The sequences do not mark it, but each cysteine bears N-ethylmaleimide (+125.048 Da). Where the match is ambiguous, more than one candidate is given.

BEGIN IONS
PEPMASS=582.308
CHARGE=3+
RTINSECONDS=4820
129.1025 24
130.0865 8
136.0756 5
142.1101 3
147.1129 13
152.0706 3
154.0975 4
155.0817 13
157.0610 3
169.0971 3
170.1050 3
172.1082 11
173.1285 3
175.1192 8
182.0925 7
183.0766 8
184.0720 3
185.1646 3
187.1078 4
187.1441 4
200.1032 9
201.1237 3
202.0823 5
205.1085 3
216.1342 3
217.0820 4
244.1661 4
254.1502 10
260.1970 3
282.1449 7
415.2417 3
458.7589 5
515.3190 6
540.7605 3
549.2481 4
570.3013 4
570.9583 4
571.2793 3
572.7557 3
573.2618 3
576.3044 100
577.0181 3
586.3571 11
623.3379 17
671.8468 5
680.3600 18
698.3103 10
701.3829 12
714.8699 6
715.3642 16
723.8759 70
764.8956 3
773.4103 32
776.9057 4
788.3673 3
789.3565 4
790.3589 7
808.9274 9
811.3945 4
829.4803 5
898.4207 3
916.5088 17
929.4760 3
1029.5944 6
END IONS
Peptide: QAVSNSEISKDAPTGLK (near certain, 99%)
Chemical formula: C73H125N21O28; Monoisotopic mass: 1743.9003 Da; Cleavages seen: 13 of 16; Neutral mass: 1743.902 Da; Stretches of unproven order: S6-E7, P13-G15
Ions assigned: 576.30 (p-H2O+++); 723.88 (y_14++); 773.41 (y_15++); 129.10 (y_1-H2O); 680.36 (y_13++); 623.34 (y_12++); 916.51 (y_9); 715.36 (y_14-NH3++); 147.11 (y_1); 701.38 (y_7); 172.11 (a_2); 586.36 (y_6); 698.31 (b_7-H2O); 808.93 (y_16++); 200.10 (b_2); 183.08 (b_2-NH3); 130.09 (y_1-NH3); 182.09 (b_2-H2O); 282.14 (b_3-NH3); 515.32 (y_5); 1029.59 (y_10); 714.87 (y_14-H2O++); 458.76 (y_9++); 829.48 (y_8); 671.85 (y_13-NH3++); 202.08 (internal SN); 811.39 (b_8-H2O); 187.11 (internal VS); 217.08 (internal SE); 571.28 (b_11-H2O++); 415.24 (y_8++); 201.12 (y_4-NH3++); 169.10 (internal AP); 216.13 (internal SK); 260.20 (y_2); 898.42 (b_9-H2O); 764.90 (y_15-NH3++); 184.07 (internal SN-H2O)

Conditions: Organism(s): Drosophila melanogaster. Experimental condition: strain: S2R+; material: cells; genotype: control knockdown (lacZ dsRNA). Proteolysis was carried out with trypsin. The fragmentation method was HCD, and the measurements were made on Q Exactive Plus.